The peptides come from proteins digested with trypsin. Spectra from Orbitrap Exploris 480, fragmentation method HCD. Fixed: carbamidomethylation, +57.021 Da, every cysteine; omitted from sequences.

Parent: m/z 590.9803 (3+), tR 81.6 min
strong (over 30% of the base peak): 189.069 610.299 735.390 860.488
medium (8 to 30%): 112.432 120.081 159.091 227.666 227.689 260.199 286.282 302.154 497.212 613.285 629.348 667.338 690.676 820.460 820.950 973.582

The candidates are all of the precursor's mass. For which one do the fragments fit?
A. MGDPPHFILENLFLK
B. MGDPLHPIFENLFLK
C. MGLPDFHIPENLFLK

C = MGLPDFHIPENLFLK.

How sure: 99%
Annotation: 260.20 -> y2+, 860.49 -> y7+, 973.58 -> y8+, 629.35 -> y10++, 735.39 -> y12++, 820.46 -> y14++, 189.07 -> b2+, 302.15 -> b3+, 497.21 -> internal PDFH, 610.30 -> internal PDFHI, 120.08 -> Imm-F